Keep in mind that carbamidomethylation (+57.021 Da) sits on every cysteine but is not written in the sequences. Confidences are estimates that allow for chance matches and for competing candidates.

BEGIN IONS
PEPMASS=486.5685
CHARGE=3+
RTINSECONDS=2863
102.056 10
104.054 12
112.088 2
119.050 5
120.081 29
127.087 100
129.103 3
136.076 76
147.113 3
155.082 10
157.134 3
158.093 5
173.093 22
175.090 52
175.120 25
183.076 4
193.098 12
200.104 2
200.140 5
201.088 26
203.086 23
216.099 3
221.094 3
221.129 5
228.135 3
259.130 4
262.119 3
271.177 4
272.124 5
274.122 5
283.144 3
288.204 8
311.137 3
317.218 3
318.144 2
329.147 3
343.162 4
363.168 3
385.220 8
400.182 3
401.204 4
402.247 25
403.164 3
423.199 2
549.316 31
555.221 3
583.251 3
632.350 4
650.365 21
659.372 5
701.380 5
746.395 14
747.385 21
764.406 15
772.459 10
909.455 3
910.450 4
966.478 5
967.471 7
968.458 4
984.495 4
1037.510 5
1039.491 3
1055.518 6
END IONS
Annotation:
  175.120 y1
  288.204 y2
  402.247 y3
  549.316 y4
  650.365 y5
  764.406 y6
  984.495 y8
  203.086 b2
  274.122 b3
  403.164 b4
  158.093 y1-17
  271.177 y2-17
  385.220 y3-17
  632.350 y5-18
  746.395 y6-18
  747.385 y6-17
  909.455 y7-18
  910.450 y7-17
  966.478 y8-18
  967.471 y8-17
  1037.510 y9-18
  175.090 a2
  173.093 int AE-28
  183.076 int AE-18
  193.098 int GY-28
  200.140 int NL-28
  201.088 int AE
  216.099 int NT
  221.094 int GY
  228.135 int NL
  262.119 int FN
  272.124 int AEA
  329.147 int AEAG
  363.168 int NTF
  102.056 imm E
  104.054 imm M
  112.088 imm R-17
  120.081 imm F
  136.076 imm Y
What it could be:
1. AMAEAGYNTFNLR 0.99
Mods: none | Formula: C63H96N18O20S | Matched intensity: 72% | From protein: Tyrosine phenol-lyase (tpl, A0A0B7GY79) | Neutral mass: 1456.684 Da | Residues the ladder does not order: A1-M2, G6-Y7

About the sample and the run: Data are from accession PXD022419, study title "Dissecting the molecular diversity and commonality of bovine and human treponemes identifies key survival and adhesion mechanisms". The protease here was trypsin. Spectra from Q Exactive.